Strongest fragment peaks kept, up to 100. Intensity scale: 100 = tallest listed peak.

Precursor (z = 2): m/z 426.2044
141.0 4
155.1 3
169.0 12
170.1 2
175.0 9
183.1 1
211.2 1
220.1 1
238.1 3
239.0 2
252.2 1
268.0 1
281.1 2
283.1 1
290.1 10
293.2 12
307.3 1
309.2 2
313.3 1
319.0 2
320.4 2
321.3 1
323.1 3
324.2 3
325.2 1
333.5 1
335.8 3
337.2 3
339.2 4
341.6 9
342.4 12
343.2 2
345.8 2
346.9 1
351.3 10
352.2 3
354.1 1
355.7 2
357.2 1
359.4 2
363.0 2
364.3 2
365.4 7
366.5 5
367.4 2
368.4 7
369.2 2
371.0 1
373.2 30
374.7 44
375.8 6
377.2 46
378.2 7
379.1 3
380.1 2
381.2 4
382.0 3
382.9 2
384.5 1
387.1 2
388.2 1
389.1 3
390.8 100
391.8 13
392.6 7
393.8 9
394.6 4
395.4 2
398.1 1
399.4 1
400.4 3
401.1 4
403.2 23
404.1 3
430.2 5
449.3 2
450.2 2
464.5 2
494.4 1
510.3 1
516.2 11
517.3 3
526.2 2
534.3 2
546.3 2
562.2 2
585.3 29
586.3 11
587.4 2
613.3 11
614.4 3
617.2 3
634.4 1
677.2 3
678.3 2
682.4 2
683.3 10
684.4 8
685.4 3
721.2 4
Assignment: APS(ph)IIDR
How sure: uncertain, 50%
Next best: APS(ph)LLDR [uncertain, 50%]
These differ only by I and L, which have the same mass.
Measured neutral mass: 850.394 Da
Ions assigned (first sequence): y(1) (175.0), y(2) (290.1), y(3) (403.2), y(4) (516.2), y(5) (683.3), y(5)(2+) (342.4), y(6)(2+) (390.8), b(2) (169.0), b(4) (449.3), b(6) (677.2), y(5)-H3PO4 (585.3), y(5)-H3PO4(2+) (293.2), y(6)-H3PO4 (682.4), y(6)-H3PO4(2+) (341.6), b(3)-H3PO4 (238.1), b(4)-H3PO4 (351.3), a(2) (141.0), precursor-H3PO4(2+) (377.2), b(4)-H3PO4 13C (352.2), y(3) 13C (404.1), y(4) 13C (517.3), y(5)-H3PO4 13C (586.3), b(6) 13C (678.3)

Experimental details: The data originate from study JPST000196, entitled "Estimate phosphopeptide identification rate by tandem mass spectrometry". Material from Arabidopsis thaliana was analysed. Sample details: material: whole cell extract phosphopeptides; treatment: in vitro kinase reaction with SnRK2.6; extract: phosphopeptide enrichment; atp label: 16O4-ATP and 18O4-ATP reactions mixed. The digest was prepared with trypsin. Instrument: LTQ Orbitrap Velos. Low-resolution MS/MS; allow 0.5 m/z on fragment masses.